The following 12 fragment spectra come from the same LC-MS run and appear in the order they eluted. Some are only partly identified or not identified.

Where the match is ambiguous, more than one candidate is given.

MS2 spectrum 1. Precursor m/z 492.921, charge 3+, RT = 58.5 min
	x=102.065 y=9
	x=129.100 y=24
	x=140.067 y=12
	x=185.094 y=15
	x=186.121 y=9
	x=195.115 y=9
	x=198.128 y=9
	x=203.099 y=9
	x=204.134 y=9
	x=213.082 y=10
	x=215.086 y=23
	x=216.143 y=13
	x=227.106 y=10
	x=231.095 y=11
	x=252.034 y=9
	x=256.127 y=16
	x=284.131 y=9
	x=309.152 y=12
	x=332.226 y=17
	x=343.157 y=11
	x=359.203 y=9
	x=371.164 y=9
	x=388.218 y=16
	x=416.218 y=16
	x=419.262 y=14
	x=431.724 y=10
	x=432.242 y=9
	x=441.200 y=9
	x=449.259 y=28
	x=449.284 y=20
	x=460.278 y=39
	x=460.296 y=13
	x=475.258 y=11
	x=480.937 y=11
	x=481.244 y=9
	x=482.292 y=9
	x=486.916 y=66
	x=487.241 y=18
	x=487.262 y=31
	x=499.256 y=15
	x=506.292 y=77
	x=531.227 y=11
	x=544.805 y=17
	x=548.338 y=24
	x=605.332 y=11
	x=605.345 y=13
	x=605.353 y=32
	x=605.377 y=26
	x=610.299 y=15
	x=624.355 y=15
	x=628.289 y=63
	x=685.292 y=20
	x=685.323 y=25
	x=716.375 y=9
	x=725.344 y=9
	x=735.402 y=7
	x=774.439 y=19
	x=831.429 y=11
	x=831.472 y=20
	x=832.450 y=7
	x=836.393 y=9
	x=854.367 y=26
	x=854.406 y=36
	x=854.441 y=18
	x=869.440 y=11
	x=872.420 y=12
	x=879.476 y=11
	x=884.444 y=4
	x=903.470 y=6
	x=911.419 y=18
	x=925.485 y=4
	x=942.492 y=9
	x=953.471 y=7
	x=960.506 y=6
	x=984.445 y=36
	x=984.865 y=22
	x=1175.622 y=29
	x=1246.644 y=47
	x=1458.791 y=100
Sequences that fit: {"ETASKEPEVSSKK[Carbamidomethyl]": 0.65, "ETASKEPEVSSK[Carbamidomethyl]K": 0.10}
Fragment ions under the best match:
203.099	a2
204.134	y1
231.095	b2
332.226	y2
388.218	internal TASK
419.262	y3
486.916	parent-H2O 3+
487.241	parent-NH3 3+
499.256	b5-H2O
506.292	y4
544.805	y9 2+
605.353	y5
628.289	b6-H2O
725.344	b7-H2O
831.472	y7
854.406	b8-H2O
942.492	y8-H2O
953.471	b9-H2O
960.506	y8
1175.622	y10
1246.644	y11

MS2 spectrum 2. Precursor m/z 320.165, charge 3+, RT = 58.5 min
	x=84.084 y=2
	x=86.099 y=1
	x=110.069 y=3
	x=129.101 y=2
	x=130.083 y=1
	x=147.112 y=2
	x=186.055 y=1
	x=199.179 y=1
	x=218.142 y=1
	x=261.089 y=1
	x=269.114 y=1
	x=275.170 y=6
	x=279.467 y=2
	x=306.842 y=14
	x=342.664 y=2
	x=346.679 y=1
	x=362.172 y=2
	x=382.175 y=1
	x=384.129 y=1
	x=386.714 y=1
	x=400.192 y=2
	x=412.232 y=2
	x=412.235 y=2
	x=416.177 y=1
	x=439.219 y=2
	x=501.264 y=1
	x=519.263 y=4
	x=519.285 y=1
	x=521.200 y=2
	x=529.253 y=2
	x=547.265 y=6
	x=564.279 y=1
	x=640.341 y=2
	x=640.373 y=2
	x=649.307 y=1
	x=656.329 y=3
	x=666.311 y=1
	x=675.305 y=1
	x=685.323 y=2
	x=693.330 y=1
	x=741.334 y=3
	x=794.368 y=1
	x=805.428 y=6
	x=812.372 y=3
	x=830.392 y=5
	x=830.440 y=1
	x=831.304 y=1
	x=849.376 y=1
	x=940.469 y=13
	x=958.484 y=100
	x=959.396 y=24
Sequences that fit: {"[Carbamidomethyl]-ERGFHGAK": 0.35, "E[Carbamidomethyl]RGFHGAK": 0.05}
Fragment ions under the best match:
110.069	imm. H
129.101	y1-H2O
147.112	y1
275.170	y3
342.664	b5 2+
362.172	b6-H2O 2+
386.714	y7 2+
400.192	b3
412.232	y4
519.263	a4
529.253	b4-H2O
547.265	b4
666.311	b5-H2O
741.334	b6
794.368	b7-H2O
812.372	b7
958.484	parent

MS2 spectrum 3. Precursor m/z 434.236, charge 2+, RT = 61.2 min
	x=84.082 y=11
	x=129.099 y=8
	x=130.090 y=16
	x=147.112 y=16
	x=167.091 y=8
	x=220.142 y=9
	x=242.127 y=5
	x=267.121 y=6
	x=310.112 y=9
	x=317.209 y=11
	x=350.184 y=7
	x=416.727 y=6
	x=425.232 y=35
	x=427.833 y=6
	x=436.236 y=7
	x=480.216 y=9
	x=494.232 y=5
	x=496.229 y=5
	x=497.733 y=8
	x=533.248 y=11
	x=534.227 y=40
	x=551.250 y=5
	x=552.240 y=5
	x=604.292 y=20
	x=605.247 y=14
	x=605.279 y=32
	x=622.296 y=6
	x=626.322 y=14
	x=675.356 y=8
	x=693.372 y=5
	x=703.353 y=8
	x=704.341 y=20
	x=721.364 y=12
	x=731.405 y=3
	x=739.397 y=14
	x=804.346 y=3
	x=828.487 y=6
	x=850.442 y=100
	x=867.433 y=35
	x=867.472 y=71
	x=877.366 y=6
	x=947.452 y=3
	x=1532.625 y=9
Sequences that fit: {"QLH[Carbamidomethyl]DAVK": 0.70, "QLHD[Carbamidomethyl]AVK": 0.05}
Fragment ions under the best match:
84.082	imm. K-NH3
147.112	y1
267.121	b4-H2O 2+
425.232	parent-H2O 2+
436.236	b3
480.216	internal H[Carbamidomethyl]DAV
494.232	internal LH[Carbamidomethyl]DA
533.248	b4-H2O
534.227	b4-NH3
551.250	b4
604.292	b5-H2O
605.279	b5-NH3
622.296	b5
626.322	y5
703.353	b6-H2O
704.341	b6-NH3
721.364	b6
739.397	y6

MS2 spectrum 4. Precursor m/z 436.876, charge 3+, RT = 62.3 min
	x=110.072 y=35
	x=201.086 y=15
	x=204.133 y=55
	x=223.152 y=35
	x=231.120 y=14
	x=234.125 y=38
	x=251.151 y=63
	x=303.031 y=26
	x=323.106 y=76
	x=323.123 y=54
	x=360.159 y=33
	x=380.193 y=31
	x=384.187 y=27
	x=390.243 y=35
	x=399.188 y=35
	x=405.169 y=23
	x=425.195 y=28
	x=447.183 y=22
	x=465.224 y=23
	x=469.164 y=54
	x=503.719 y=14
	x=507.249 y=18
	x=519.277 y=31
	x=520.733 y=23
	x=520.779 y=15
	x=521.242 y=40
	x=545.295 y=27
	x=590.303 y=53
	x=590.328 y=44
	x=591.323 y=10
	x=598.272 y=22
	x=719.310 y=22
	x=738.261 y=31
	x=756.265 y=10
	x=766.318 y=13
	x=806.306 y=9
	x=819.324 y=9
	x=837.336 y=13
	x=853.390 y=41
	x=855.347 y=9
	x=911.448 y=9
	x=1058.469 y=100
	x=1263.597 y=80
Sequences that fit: no peptide assigned

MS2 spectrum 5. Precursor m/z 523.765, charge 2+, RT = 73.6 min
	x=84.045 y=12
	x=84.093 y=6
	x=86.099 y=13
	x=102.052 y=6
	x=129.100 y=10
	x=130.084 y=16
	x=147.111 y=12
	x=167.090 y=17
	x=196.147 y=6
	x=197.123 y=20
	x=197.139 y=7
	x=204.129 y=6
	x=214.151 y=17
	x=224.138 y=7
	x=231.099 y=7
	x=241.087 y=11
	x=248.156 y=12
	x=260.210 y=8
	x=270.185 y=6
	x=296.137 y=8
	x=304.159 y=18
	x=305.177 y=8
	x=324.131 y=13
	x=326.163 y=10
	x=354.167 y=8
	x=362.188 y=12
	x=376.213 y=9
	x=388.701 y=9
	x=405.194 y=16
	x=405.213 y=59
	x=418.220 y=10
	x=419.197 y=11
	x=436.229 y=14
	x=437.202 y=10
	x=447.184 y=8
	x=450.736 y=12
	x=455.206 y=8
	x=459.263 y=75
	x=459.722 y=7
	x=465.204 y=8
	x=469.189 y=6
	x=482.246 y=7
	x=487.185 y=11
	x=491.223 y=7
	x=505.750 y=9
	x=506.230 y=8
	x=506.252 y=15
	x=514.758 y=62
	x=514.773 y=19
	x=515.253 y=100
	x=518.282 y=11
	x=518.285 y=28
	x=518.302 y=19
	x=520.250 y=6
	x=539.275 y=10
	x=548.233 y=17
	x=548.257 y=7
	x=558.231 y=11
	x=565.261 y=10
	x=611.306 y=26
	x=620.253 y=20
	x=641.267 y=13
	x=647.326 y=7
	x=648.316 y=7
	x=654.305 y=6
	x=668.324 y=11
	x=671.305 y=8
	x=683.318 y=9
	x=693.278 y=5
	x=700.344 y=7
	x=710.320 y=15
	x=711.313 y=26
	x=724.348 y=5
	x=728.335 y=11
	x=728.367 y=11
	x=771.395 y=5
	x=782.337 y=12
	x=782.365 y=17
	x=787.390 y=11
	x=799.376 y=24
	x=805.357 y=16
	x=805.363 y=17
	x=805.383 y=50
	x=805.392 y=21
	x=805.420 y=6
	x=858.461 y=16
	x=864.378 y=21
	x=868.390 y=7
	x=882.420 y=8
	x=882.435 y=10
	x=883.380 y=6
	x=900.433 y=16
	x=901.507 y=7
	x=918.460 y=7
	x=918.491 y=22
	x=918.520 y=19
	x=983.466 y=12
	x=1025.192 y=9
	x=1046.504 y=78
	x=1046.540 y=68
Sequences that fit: {"QLH[Carbamidomethyl]EYATK": 0.75}
Fragment ions:
84.045	imm. E-H2O
86.099	imm. L/I
130.084	y1-NH3
147.111	y1
224.138	b2-H2O
248.156	y2
418.220	b3-H2O
419.197	b3-NH3
436.229	b3
450.736	y7-H2O 2+
514.758	parent-H2O 2+
515.253	parent-NH3 2+
558.231	internal H[Carbamidomethyl]EYA
611.306	y5
700.344	a5
710.320	b5-H2O
711.313	b5-NH3
728.335	b5
782.337	b6-NH3
799.376	b6
805.383	y6
882.420	b7-H2O
883.380	b7-NH3
900.433	b7
918.460	y7

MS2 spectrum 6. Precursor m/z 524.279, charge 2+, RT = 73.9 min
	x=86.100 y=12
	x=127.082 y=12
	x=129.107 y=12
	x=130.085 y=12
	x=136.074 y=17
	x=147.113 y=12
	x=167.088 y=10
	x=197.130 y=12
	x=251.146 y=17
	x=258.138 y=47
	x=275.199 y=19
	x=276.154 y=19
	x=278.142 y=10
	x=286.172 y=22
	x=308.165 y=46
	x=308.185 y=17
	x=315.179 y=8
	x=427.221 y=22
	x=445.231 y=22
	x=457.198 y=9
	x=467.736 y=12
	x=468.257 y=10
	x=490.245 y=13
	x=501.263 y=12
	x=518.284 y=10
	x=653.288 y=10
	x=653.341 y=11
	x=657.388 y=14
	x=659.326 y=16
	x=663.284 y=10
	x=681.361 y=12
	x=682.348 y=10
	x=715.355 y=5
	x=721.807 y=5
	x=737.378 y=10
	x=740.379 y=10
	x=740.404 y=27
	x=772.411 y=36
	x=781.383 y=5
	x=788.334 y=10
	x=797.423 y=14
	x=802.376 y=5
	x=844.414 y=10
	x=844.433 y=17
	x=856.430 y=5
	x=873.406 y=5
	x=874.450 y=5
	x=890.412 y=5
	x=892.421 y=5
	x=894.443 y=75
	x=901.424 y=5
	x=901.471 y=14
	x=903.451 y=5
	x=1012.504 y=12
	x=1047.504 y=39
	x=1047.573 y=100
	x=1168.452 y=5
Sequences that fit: {"LH[Carbamidomethyl]HLVDEK": 0.40, "LHH[Carbamidomethyl]LVDEK": 0.30}
Fragment ions under the best match:
130.085	y1-NH3
147.113	y1
276.154	y2
427.221	b3-H2O
445.231	b3
467.736	y7 2+
490.245	y4
657.388	b5
740.404	y6
772.411	b6

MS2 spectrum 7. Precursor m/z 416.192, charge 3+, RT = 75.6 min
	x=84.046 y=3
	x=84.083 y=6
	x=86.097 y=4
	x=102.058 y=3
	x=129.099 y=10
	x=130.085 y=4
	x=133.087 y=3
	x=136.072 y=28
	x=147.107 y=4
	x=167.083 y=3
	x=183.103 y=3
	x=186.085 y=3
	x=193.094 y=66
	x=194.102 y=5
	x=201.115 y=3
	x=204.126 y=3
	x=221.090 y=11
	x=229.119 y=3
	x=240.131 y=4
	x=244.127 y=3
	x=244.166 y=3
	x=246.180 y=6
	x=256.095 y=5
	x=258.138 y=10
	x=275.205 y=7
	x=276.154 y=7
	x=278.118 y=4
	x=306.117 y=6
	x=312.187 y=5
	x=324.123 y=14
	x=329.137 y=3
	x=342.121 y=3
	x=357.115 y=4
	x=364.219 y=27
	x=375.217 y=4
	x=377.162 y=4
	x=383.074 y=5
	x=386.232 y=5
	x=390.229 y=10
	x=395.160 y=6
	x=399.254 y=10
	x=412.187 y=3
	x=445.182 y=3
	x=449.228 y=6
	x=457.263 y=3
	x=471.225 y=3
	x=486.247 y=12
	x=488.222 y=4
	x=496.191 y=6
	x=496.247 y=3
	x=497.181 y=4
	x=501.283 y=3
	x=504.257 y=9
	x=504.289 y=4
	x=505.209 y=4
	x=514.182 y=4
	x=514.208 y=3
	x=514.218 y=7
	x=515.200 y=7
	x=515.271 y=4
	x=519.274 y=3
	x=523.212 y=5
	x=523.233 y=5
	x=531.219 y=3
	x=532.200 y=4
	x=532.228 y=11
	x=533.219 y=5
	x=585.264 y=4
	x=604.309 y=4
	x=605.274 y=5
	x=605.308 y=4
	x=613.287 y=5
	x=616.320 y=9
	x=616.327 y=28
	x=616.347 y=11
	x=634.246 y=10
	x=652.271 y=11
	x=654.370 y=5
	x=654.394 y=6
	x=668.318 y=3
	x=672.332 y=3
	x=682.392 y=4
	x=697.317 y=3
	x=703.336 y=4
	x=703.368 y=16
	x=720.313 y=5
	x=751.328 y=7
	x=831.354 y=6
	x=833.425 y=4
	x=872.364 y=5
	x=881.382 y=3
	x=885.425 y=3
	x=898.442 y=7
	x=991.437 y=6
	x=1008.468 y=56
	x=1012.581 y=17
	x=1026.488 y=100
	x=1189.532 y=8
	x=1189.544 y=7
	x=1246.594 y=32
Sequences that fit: {"GYEH[Carbamidomethyl]AQEVEK": 0.70}
Fragment ions:
130.085	y1-NH3
193.094	a2
221.090	b2
244.127	y4-NH3 2+
276.154	y2
375.217	y3
449.228	y7 2+
486.247	y4-H2O
504.257	y4
703.368	y6
872.364	b7
1008.468	y8-H2O
1026.488	y8
1189.544	y9

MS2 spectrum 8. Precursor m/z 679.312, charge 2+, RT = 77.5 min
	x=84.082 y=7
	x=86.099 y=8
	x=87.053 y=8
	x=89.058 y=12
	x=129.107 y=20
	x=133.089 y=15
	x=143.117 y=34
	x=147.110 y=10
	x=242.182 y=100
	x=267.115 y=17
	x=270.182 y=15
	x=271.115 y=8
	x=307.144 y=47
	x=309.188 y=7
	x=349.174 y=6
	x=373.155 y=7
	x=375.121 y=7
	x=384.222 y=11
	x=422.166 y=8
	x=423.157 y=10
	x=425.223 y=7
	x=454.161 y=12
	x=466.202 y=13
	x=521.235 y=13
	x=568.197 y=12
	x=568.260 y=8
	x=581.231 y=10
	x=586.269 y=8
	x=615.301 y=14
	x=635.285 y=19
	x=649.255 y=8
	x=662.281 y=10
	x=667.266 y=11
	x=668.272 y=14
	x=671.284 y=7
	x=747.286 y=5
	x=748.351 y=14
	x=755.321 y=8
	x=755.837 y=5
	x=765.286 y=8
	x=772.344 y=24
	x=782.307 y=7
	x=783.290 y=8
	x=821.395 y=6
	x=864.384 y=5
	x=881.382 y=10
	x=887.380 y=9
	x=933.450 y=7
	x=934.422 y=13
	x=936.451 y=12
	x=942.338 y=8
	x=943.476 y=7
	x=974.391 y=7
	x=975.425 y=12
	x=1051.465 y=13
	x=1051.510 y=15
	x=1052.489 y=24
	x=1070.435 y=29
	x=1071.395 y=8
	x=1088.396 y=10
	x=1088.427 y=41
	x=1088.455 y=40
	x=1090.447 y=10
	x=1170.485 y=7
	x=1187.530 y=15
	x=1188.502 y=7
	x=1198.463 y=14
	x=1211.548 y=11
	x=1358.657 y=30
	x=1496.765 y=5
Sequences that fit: {"[Carbamidomethyl]-LVNSDHNVDC[Carbamidomethyl]K": 0.80}
Fragment ions:
84.082	imm. K-NH3
86.099	imm. L/I
143.117	a1
147.110	y1
242.182	a2
270.182	b2
307.144	y2
384.222	b3
422.166	y3
466.202	internal DHNV
521.235	y4
635.285	y5
755.321	y6-NH3
772.344	y6
887.380	y7
936.451	b8
974.391	y8
1051.465	b9
1070.435	y9-H2O
1071.395	y9-NH3
1088.455	y9
1170.485	y10-NH3
1187.530	y10

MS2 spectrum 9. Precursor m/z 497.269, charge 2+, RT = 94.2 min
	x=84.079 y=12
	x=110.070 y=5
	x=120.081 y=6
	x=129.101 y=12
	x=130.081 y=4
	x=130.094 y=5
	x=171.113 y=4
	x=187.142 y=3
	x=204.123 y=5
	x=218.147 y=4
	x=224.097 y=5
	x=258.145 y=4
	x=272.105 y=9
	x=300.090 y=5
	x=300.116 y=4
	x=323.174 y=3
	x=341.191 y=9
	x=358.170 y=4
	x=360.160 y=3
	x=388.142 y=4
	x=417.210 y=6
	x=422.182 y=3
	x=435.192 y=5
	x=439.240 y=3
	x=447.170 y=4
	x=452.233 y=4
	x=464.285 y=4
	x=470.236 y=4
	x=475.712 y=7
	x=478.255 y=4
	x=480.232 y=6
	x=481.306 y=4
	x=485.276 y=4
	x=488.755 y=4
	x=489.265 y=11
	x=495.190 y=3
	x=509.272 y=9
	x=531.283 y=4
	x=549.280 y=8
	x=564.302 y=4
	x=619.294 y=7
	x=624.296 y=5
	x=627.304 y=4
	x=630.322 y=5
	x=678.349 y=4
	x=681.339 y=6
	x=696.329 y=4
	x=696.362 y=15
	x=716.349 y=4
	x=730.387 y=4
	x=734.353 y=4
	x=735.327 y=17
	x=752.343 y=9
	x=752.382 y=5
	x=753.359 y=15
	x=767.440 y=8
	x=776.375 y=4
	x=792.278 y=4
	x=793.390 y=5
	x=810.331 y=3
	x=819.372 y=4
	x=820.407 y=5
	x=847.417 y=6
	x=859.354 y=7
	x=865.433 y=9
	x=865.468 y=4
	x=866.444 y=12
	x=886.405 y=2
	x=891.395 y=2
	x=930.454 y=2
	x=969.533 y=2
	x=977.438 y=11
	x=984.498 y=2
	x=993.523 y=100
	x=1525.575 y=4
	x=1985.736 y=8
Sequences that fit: {"KIQN[Deamidated]GSFAK": 0.90}
Elemental formula: C44H72N12O14
Share of listed intensity explained: 39%
Protein match: Ketol-acid reductoisomerase (NADP(+)) (ilvC, O25097)
Fragment ions:
84.079	imm. K-NH3
120.081	imm. F
129.101	y1-H2O
218.147	y2
485.276	b4
488.755	parent-NH3 2+
509.272	y5
624.296	y6
734.353	y7-H2O
735.327	y7-NH3
752.343	y7
776.375	b7
847.417	b8
865.433	y8
993.523	parent

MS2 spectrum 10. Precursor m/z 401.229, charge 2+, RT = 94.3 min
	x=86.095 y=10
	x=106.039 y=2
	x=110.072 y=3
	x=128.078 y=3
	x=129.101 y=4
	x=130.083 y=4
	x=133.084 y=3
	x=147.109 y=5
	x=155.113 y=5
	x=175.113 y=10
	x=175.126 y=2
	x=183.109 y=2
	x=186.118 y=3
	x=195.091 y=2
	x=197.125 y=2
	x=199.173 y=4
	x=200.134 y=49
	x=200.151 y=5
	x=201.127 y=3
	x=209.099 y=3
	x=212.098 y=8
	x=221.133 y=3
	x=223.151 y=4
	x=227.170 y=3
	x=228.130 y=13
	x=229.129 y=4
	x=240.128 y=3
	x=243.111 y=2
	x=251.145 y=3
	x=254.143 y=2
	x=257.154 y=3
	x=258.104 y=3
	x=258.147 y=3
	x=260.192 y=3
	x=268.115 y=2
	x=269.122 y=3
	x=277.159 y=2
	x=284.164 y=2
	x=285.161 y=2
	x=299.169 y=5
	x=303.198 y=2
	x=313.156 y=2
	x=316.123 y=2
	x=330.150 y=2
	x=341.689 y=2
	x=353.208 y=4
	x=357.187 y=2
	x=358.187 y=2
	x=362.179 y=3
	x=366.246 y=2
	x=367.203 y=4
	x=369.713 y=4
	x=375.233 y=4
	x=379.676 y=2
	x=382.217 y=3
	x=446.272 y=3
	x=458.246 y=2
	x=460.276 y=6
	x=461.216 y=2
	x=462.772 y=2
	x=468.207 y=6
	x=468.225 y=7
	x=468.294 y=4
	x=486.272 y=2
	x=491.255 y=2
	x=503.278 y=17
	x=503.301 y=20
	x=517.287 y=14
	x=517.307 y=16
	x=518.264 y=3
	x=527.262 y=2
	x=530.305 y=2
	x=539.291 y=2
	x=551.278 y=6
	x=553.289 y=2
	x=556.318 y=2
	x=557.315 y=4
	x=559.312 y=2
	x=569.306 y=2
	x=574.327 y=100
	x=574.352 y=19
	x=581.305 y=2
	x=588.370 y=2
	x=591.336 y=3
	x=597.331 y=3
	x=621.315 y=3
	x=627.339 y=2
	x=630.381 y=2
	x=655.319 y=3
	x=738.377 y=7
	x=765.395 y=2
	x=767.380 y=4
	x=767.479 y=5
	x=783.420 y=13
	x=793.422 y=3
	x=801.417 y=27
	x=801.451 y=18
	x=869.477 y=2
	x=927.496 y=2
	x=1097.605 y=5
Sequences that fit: {"[Carbamidomethyl]-GIAGATVR": 0.50}
Fragment ions:
86.095	imm. L/I
228.130	b2
257.154	y2-NH3
299.169	b3
375.233	y3
446.272	y4
486.272	y5-NH3
503.301	y5
556.318	y6-H2O
557.315	y6-NH3
574.327	y6
627.339	b7
801.451	parent

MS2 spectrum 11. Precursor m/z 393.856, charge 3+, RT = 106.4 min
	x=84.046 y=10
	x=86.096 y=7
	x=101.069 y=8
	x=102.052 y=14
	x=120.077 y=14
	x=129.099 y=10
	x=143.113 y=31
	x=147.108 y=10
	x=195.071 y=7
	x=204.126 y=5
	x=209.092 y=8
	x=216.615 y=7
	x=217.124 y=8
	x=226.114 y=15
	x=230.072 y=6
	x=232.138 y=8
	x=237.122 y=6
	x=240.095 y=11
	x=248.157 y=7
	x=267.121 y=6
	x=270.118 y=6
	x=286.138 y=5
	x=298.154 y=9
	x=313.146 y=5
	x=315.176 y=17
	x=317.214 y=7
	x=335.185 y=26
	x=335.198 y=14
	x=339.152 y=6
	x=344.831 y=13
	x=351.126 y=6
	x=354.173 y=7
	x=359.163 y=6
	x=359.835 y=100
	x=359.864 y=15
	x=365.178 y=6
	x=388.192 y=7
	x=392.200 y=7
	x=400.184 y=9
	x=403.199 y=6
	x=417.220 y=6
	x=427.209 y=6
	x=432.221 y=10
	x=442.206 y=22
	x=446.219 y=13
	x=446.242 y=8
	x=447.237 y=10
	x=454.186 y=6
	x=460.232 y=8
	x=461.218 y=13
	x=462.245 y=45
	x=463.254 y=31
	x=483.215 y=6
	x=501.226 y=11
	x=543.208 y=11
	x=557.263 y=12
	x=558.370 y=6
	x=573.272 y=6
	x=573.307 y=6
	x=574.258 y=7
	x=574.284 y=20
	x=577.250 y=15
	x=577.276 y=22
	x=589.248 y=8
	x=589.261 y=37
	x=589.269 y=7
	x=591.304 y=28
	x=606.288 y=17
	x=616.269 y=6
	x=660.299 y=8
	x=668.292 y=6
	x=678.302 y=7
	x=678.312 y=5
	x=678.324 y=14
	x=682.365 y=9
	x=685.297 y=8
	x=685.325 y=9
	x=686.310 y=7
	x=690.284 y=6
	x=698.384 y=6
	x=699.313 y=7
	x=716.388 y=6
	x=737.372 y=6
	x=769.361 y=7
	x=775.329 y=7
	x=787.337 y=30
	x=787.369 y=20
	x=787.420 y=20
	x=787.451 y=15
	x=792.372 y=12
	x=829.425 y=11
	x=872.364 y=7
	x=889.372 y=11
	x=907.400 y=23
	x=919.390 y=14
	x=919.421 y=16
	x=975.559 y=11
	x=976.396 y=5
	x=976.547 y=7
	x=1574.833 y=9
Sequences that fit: {"[Carbamidomethyl]-APSFEQQSTK": 0.70}
Fragment ions:
101.069	a1
102.052	imm. E
120.077	imm. F
147.108	y1
226.114	b2
248.157	y2
313.146	b3
335.198	y3
442.206	b4-H2O
446.219	y4-NH3
463.254	y4
573.307	y5-H2O
574.284	y5-NH3
589.261	b5
591.304	y5
699.313	b6-H2O

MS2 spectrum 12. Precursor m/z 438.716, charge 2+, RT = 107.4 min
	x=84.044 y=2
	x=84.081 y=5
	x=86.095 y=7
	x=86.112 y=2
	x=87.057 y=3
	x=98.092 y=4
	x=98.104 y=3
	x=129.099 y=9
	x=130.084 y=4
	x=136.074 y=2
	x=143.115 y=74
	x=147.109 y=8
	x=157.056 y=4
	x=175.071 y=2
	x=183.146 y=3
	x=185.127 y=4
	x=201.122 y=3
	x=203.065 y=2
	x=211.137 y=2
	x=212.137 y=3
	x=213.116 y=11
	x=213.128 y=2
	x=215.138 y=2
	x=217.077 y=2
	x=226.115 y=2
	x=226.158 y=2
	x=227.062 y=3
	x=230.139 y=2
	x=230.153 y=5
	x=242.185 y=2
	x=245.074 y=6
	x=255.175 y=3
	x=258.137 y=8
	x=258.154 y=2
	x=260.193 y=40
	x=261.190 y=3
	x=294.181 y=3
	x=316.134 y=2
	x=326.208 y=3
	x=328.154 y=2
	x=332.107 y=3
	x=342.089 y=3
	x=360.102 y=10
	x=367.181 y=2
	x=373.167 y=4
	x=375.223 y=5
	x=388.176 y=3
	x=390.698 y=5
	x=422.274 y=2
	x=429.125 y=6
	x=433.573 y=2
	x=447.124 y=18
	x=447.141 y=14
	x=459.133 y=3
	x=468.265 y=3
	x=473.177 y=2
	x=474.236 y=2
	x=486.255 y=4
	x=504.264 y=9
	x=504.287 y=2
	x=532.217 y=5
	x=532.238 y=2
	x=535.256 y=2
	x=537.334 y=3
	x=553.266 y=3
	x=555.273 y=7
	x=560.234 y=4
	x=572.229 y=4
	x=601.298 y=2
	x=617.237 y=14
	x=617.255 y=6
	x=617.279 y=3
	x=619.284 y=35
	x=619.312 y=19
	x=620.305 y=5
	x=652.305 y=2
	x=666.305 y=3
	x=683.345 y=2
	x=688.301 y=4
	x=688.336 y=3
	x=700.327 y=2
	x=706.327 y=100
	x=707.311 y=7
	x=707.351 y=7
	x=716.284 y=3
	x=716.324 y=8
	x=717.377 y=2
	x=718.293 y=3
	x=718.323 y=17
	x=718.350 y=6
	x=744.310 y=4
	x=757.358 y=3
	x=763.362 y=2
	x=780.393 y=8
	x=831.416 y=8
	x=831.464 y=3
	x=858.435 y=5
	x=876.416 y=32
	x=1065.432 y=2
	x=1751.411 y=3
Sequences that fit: {"[Carbamidomethyl]-LSDEDIK": 0.75}
Fragment ions:
84.044	imm. E-H2O
84.081	imm. K-NH3
86.095	imm. L/I
130.084	y1-NH3
143.115	a1
147.109	y1
230.153	a2
242.185	y2-H2O
260.193	y2
332.107	internal SDE
342.089	internal DED-H2O
360.102	internal DED
373.167	b3
375.223	y3
486.255	y4-H2O
504.264	y4
617.237	b5
619.284	y5
688.301	y6-H2O
706.327	y6

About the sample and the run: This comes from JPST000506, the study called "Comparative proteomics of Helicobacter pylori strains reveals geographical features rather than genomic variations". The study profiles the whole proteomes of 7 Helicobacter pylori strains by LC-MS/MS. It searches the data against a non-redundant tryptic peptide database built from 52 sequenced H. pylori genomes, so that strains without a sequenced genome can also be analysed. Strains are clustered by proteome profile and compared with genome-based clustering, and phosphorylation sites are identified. The sample: organism: Helicobacter pylori. The peptides result from digestion with trypsin.